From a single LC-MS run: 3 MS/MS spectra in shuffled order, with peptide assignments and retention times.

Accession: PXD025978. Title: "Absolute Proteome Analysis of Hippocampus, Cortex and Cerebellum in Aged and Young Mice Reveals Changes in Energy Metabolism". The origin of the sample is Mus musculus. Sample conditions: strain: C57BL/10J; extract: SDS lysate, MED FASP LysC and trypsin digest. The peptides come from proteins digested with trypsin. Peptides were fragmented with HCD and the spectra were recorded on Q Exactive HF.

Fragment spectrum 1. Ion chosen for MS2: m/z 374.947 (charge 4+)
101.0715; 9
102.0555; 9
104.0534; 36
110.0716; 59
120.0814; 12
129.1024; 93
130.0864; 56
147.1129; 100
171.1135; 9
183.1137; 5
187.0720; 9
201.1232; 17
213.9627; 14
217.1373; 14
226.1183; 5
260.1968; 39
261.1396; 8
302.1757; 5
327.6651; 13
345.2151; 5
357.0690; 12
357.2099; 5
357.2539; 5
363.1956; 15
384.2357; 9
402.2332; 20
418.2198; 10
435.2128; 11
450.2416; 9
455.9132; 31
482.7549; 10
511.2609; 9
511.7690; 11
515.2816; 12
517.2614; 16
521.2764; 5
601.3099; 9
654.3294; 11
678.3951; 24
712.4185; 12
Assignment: MIRNISQHDGPTK, 99%
Interpreted peaks: Imm-Q (101.0715) | Imm-M (104.0534) | Imm-H (110.0716) | y1-H2O (129.1024) | y1-NH3 (130.0864) | y1 (147.1129) | b3++ (201.1232) | a2 (217.1373) | y6++ (327.6651) | y3 (345.2151) | int(IRN) (384.2357) | y4 (402.2332) | y11+++ (418.2198) | y8++ (435.2128) | y12+++ (455.9132) | y9-H2O++ (482.7549) | b4 (515.2816) | y5 (517.2614) | y6 (654.3294)
Eluted at 22.3 min

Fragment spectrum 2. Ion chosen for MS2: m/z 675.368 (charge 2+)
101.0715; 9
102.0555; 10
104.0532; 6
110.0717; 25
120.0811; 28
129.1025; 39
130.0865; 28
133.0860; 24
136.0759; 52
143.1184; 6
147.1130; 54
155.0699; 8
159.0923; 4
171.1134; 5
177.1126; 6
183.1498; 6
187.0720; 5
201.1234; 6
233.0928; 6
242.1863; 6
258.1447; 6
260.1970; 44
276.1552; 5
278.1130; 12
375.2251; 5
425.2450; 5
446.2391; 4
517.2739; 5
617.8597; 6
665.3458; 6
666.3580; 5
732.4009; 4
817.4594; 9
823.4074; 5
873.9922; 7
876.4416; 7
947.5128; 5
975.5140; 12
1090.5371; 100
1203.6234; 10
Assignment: DALRFLGCVDIK, 99%
Interpreted peaks: Imm-F (120.0811) | y1-H2O (129.1025) | y1-NH3 (130.0865) | int(LG-CO) (143.1184) | y1 (147.1130) | int(LG) (171.1134) | b2 (187.0720) | y2-H2O (242.1863) | y2 (260.1970) | y3 (375.2251) | y11++ (617.8597) | precursor-H2O++ (666.3580) | b8 (876.4416) | a9 (947.5128) | b9 (975.5140) | b10 (1090.5371) | b11 (1203.6234)
Eluted at 93.9 min

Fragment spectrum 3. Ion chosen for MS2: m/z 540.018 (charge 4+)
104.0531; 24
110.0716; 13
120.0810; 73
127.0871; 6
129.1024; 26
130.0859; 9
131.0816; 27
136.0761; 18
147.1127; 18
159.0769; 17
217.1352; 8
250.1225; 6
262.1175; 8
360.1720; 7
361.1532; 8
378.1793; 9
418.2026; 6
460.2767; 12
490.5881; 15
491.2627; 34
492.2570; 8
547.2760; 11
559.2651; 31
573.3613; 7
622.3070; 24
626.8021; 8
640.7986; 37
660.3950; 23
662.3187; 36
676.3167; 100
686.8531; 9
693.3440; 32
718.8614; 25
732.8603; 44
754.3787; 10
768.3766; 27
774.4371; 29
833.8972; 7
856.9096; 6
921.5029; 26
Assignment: STERETRQEYALAMIQCK, 99%
Interpreted peaks: Imm-M (104.0531) | y1-H2O (129.1024) | y1-NH3 (130.0859) | Imm-Y (136.0761) | y1 (147.1127) | y2 (250.1225) | y3-H2O (360.1720) | y3-NH3 (361.1532) | y3 (378.1793) | y4 (491.2627) | b9++ (559.2651) | y5 (622.3070) | b10++ (640.7986) | b11++ (676.3167) | y6 (693.3440) | y12-NH3++ (718.8614) | b12++ (732.8603) | b13++ (768.3766) | b14++ (833.8972)
Probably mixed in: SAFNSIAIEK/2 at m/z 540.29, with b2 (159.0769) | y4 (460.2767) | y5 (573.3613) | y6 (660.3950) | y7 (774.4371) | y8 (921.5029)
Eluted at 58.9 min